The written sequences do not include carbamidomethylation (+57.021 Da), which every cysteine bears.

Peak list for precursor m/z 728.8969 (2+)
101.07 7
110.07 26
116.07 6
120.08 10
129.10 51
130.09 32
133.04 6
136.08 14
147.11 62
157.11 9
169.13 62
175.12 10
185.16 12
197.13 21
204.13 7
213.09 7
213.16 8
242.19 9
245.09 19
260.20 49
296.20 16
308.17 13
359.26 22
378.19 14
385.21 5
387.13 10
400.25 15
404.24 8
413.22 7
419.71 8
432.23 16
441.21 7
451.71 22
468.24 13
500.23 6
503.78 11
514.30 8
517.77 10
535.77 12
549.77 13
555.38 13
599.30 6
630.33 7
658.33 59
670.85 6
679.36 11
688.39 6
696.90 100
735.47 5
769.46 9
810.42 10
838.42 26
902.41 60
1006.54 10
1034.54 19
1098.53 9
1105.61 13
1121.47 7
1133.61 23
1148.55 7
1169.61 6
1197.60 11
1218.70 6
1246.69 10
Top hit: RQFPEPM(ox)PVVLK
Estimated probability: 98%
Modified residues: oxidation on M7 | Chemical formula: C67H109N17O17S | Theoretical neutral mass: 1455.7908 Da | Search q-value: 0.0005 | Source protein: BPI fold-containing family B member 2 (BPIFB2, Q8N4F0) | Residues: 306-317 | Neutral mass: 1455.779 Da | Cleavage: one end was not made by the enzyme | Order not shown by the fragments: R1-F3, P4-E5, P8-V9
Ion assignments:
parent-CH4SO 2+	696.90
y1	147.11
b7	902.41
b5	658.33
y1-H2O	129.10
y2	260.20
y1-NH3	130.09
b7-CH4SO	838.42
b10-CH4SO	1133.61
y3	359.26
b7 2+	451.71
b9-CH4SO	1034.54
b3	432.23
internal PVV	296.20
b6 2+	378.19
b9 2+	549.77
y5	555.38
b10	1197.60
F immonium	120.08
b11-CH4SO	1246.69
b9	1098.53
y2-H2O	242.19
a3	404.24
Q immonium	101.07
a5	630.33
internal PM(ox)PV	441.21
b10 2+	599.30
a10	1169.61
y7-CH4SO	735.47

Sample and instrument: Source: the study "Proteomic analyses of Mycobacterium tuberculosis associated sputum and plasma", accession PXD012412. The study covers Mycobacterium tuberculosis and Homo sapiens. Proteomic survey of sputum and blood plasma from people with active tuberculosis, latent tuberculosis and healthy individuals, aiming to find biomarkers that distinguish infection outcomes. Conditions of this sample: extract: FASP tryptic digest. The digestion used trypsin. Recorded with HCD fragmentation (instrument: Q Exactive).